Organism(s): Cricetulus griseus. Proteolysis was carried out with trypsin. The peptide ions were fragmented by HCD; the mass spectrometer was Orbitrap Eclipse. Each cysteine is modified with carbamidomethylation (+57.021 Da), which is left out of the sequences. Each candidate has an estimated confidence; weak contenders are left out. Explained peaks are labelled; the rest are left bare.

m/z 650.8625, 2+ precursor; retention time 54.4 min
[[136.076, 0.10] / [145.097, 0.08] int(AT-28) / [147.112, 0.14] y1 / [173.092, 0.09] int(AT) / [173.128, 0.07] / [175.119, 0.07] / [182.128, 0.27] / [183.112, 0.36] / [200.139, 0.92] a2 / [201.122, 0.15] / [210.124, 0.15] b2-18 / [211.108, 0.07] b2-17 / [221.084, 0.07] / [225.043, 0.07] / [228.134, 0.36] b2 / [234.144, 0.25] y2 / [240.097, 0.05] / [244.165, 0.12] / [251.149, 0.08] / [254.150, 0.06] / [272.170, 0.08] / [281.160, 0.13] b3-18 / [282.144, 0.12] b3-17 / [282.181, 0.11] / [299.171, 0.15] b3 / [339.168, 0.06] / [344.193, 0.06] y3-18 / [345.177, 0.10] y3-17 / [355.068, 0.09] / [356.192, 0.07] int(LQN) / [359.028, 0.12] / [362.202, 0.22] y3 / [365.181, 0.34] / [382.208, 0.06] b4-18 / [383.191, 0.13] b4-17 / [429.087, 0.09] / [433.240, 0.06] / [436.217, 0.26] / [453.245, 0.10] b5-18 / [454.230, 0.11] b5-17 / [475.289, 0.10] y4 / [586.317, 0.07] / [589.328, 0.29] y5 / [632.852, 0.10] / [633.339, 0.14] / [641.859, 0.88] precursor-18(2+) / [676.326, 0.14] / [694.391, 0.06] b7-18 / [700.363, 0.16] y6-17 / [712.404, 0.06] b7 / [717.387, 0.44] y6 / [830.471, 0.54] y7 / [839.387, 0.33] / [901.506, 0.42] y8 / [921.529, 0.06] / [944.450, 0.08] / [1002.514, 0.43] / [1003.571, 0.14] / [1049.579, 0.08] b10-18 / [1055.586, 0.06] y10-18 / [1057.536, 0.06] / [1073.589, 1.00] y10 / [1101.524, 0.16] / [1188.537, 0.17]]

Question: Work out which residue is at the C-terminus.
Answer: The residue is lysine (K).

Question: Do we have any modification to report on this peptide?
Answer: No, none to report.

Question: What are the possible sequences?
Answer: QVATALQNLQSK
Match confidence: secure
Probably mixed in: ISVYYNEATGGK (2+, m/z 651.32): b2 201.122, y5 433.240, y7 676.326, y8 839.387, y10 1101.524